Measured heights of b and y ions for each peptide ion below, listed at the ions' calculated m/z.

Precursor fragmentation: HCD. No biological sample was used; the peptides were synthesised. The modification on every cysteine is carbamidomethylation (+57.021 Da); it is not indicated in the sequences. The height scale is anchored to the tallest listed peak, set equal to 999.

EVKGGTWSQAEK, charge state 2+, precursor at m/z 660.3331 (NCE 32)
147.113 283 y1
229.118 77 b2
276.155 152 y2
347.193 123 y3
414.235 42 b4
471.256 36 b5
475.251 60 y4
546.278 999 y10^2
562.283 189 y5
587.280 154 b11^2
595.812 174 y11^2
748.362 116 y6
849.410 81 y7
906.432 175 y8
963.453 817 y9
1044.511 45 b10
1091.548 206 y10

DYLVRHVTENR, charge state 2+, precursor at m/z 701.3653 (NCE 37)
175.119 454 y1
279.098 548 b2
289.162 681 y2
378.193 82 y6^2
392.182 261 b3
392.709 42 b6^2
418.204 35 y3
442.243 13 b7^2
456.244 56 y7^2
491.250 40 b4
492.767 27 b8^2
505.778 49 y8^2
519.252 164 y4
557.288 34 b9^2
562.320 35 y9^2
618.321 210 y5
643.852 999 y10^2
647.351 185 b5
755.379 467 y6
784.410 108 b6
883.478 84 b7
984.526 31 b8
1113.569 166 b9
1227.612 57 b10

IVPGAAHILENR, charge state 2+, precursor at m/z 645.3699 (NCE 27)
175.119 2 y1
213.160 41 b2
289.162 19 y2
391.219 4 y6^2
418.204 9 y3
426.738 4 y7^2
462.257 13 y8^2
490.767 14 y9^2
531.289 24 y4
539.294 999 y10^2
588.828 28 y11^2
644.373 19 y5
781.432 31 y6
852.469 16 y7
923.506 3 y8
980.527 12 y9
1077.580 142 y10

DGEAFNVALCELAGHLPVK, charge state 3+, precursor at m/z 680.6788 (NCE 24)
147.113 41 y1
173.056 293 b2
246.181 7 y2
297.192 2 y5^2
302.098 629 b3
325.703 3 y6^2
343.234 208 y3
361.221 10 y7^2
373.135 275 b4
417.763 7 y8^2
456.318 58 y4
482.285 5 y9^2
520.204 69 b5
562.300 71 y10^2
593.377 25 y5
618.842 135 y11^2
634.247 23 b6
650.398 106 y6
654.361 566 y12^2
703.895 291 y13^2
721.436 95 y7
733.315 46 b7
760.916 717 y14^2
804.352 8 b8
834.451 986 y15^2
869.969 999 y16^2
917.436 7 b9
934.490 92 y17^2
947.462 6 b18^2
963.001 9 y18^2
963.562 40 y9
1123.593 88 y10
1206.510 5 b11
1236.677 52 y11
1307.714 47 y12
1406.782 6 y13

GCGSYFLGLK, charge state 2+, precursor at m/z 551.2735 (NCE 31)
147.113 179 y1
218.059 319 b2
260.197 81 y2
275.081 35 b3
317.218 171 y3
362.113 32 b4
430.302 120 y4
522.763 148 y9^2
577.371 142 y5
740.434 168 y6
827.466 154 y7
884.488 999 y8

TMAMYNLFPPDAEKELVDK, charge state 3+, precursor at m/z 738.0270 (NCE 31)
147.113 54 y1
233.095 360 b2
262.140 94 y2
304.133 391 b3
361.208 34 y3
435.173 49 b4
466.258 5 y8^2
474.292 18 y4
572.298 131 y10^2
598.236 7 b5
603.335 25 y5
620.825 999 y11^2
694.359 174 y12^2
712.279 20 b6
731.430 36 y6
750.901 29 y13^2
807.922 35 y14^2
825.363 45 b7
889.454 49 y15^2
931.509 37 y8
954.974 18 y16^2
990.493 56 y17^2
1046.536 32 y9
1143.589 151 y10
1240.642 538 y11
1387.710 67 y12
1500.794 6 y13

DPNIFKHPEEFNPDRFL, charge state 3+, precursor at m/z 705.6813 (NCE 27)
132.102 51 y1
213.087 206 b2
279.170 35 y2
324.179 174 y5^2
327.130 409 b3
381.201 40 y6^2
426.722 32 b7^2
435.271 202 y3
440.214 244 b4
475.248 14 b8^2
539.769 164 b9^2
550.298 41 y4
587.282 78 b5
604.291 155 b10^2
632.304 798 y10^2
647.351 999 y5
677.825 194 b11^2
700.833 318 y11^2
715.377 35 b6
734.846 124 b12^2
761.394 301 y6
764.881 130 y12^2
838.415 659 y13^2
852.436 43 b7
894.957 286 y14^2
908.462 217 y7
951.979 283 y15^2
1000.505 24 y16^2
1037.505 172 y8
1166.548 64 y9
1263.600 232 y10

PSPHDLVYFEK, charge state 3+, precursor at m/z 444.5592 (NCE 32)
147.113 496 y1
185.092 160 b2
210.106 325 b4^2
267.619 999 b5^2
276.155 287 y2
293.647 42 y4^2
324.161 455 b6^2
373.695 162 b7^2
419.204 100 b4
423.224 406 y3
455.227 81 b8^2
525.766 658 y8^2
534.231 402 b5
574.293 238 y9^2
586.287 768 y4
617.809 140 y10^2
647.315 230 b6
685.356 320 y5
746.383 148 b7
798.440 163 y6
909.446 91 b8
913.467 200 y7
1050.526 58 y8
1056.515 20 b9

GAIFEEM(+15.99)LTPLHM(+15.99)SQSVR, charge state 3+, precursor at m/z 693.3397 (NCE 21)
129.066 31 b2
242.150 315 b3
361.219 49 y3
389.218 86 b4
430.706 40 y7^2
518.261 59 b5
535.774 522 y9^2
586.298 341 y10^2
642.840 99 y11^2
647.304 21 b6
716.358 151 y12^2
780.879 372 y13^2
794.339 40 b7
845.400 616 y14^2
907.423 51 b8
918.935 999 y15^2
975.477 96 y16^2
1008.471 111 b9
1070.541 29 y9

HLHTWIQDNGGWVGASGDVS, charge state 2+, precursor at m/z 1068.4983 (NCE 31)
205.118 211 y2
251.150 533 b2
377.167 55 y4
388.209 311 b3
464.199 210 y5
489.257 260 b4
592.257 269 y7
601.789 231 b10^2
630.299 999 b11^2
675.336 567 b5
691.326 258 y8
723.339 974 b12^2
772.873 635 b13^2
788.420 881 b6
801.384 824 b14^2
836.903 328 b15^2
877.405 104 y9
880.419 79 b16^2
916.479 401 b7
966.443 339 b18^2
1015.977 69 b19^2
1031.506 640 b8
1145.549 379 b9
1202.570 241 b10
1259.592 976 b11
1445.671 788 b12
1544.739 746 b13
1601.761 191 b14
1672.798 182 b15

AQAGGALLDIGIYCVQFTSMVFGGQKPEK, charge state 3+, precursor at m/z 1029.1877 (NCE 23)
136.074 196 immonium Y
147.113 91 y1
200.103 569 b2
271.140 225 b3
373.208 125 y3
456.220 210 b6
569.304 191 b7
797.415 91 b9
989.541 118 y9
1003.479 273 y17^2
1060.021 246 y18^2
1088.532 715 y19^2
1120.582 154 y10
1145.074 344 y20^2
1202.587 999 y21^2
1207.614 150 y11
1243.668 170 b13
1259.129 649 y22^2
1308.662 165 y12
1315.672 472 y23^2
1351.190 105 y24^2
1357.177 112 b26^2
1379.701 129 y25^2
1403.699 77 b14
1408.212 324 y26^2
1443.730 456 y27^2
1583.789 112 y14

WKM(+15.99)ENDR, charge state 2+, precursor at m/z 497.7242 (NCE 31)
175.119 660 y1
290.146 35 y2
315.182 83 b2
404.189 195 y3
404.685 525 y6^2
462.217 59 b3
533.231 537 y4
680.267 999 y5
808.362 173 y6